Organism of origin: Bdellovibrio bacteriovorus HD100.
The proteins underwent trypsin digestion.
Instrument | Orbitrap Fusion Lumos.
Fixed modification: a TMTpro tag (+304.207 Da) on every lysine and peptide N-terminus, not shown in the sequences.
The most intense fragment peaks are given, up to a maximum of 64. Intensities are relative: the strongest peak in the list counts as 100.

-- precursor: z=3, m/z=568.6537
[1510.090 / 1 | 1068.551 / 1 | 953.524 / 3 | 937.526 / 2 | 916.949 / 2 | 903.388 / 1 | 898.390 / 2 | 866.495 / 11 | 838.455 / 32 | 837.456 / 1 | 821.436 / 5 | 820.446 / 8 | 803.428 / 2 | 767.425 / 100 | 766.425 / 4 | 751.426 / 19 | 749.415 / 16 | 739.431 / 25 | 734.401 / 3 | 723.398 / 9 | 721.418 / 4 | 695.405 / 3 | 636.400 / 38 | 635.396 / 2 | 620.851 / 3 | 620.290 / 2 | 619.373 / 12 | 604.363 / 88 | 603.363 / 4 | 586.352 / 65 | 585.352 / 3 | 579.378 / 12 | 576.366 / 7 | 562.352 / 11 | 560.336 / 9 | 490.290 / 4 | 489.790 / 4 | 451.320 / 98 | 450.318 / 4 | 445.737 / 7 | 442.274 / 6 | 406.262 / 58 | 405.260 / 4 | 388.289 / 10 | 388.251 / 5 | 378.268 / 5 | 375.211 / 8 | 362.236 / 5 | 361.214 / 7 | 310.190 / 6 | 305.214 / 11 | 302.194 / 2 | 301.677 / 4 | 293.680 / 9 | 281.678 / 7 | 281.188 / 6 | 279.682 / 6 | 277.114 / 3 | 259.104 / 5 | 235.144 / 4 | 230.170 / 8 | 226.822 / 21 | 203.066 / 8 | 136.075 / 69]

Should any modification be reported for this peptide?
None to report.

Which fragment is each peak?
{"y1": 451.320, "y2": 579.378, "y3": 636.400, "y4": 751.426, "y5": 838.455, "y6": 937.526, "b1": 406.262, "b3": 604.363, "b4": 767.425, "b5": 866.495, "b6": 953.524, "b7": 1068.551, "y2-NH3": 562.352, "y2-NH3(2+)": 281.678, "y3-NH3": 619.373, "y3-NH3(2+)": 310.190, "y4-NH3": 734.401, "y5-H2O": 820.446, "y5-NH3": 821.436, "b3-H2O": 586.352, "b4-H2O": 749.415, "a1": 378.268, "a3": 576.366, "a4": 739.431, "internal SD": 203.066, "Y immonium": 136.075, "tag ion": 305.214}

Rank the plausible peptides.
TPTYVSDGQK
Estimated confidence: firm

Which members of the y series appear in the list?
y1, y2, y3, y4, y5 and y6.

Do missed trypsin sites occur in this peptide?
No.

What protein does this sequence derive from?
Uncharacterized protein (Bd3440, Q6MHU6), residues 230 to 239.